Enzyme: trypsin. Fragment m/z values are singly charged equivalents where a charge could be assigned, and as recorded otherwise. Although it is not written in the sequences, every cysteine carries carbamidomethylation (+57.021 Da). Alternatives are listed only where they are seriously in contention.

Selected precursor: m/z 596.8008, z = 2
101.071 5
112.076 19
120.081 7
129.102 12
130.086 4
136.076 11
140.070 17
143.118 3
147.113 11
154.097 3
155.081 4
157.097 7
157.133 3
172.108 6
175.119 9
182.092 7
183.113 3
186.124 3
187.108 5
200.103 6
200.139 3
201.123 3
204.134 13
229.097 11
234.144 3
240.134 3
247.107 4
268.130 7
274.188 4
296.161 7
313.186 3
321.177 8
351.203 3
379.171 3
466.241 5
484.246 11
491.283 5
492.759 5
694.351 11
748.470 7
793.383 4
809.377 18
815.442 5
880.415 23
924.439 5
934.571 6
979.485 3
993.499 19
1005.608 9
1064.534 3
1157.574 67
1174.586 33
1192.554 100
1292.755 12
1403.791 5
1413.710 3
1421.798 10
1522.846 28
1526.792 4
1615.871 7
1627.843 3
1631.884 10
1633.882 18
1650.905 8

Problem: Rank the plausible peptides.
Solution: QALADDLYQR - 99%

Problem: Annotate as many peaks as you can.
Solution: a1 (101.071), imm Y (136.076), a2 (172.108), y1 (175.119), b2-H2O (182.092), b2 (200.103), b3-NH3 (296.161), b3 (313.186), y3 (466.241), y5 (694.351), y6 (809.377), y7 (880.415), y8 (993.499), y9 (1064.534)

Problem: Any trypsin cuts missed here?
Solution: Zero missed sites.

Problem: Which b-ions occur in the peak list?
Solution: b2 and b3.

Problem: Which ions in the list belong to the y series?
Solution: y1, y3, y5, y6, y7, y8 and y9.

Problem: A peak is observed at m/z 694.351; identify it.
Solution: Ion: y5. m/z: 694.351. Corresponds to the last 5 residues (DLYQR), charge 1+.